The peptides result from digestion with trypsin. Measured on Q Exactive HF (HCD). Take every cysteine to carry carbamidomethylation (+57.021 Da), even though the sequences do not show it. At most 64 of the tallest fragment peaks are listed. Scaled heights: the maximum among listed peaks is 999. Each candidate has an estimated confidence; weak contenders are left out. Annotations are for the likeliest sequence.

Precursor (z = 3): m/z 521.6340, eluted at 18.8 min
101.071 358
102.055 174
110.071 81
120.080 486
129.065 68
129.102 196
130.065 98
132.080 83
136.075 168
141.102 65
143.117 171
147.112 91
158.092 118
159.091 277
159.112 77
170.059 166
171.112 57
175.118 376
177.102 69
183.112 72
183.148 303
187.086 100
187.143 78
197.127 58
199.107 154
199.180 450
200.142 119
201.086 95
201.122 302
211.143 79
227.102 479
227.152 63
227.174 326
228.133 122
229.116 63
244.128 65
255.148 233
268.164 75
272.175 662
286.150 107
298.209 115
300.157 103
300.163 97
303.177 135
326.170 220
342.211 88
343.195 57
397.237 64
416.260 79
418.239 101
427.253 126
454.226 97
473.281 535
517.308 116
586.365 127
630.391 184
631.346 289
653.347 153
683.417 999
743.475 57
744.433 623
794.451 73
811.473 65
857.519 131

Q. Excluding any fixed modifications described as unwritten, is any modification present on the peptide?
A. No, none.

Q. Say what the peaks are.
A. 101.071 is immonium Q; 102.055 is immonium E; 158.092 is y1-NH3; 175.118 is y1; 199.180 is a2; 227.174 is b2; 228.133 is internal GLG; 268.164 is internal PIG; 286.150 is y3-NH3; 298.209 is b3; 303.177 is y3; 326.170 is internal PEV; 342.211 is y7++; 416.260 is y4; 427.253 is b4; 454.226 is internal PEVQ; 473.281 is y5; 586.365 is y6; 653.347 is b6; 683.417 is y7; 794.451 is y8-NH3; 811.473 is y8

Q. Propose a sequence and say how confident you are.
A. LLAEPEVQPIGLGAR
Assignment confidence: confident, 99%

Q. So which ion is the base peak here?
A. mz=683.417; ion=y7; description=the last 7 residues (PIGLGAR), charge 1+

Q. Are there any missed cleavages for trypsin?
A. The peptide contains none.

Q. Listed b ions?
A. b2, b3, b4 and b6.

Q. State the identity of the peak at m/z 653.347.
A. The signal at m/z 653.347 corresponds to b6, namely the first 6 residues (LLAEPE), charge 1+.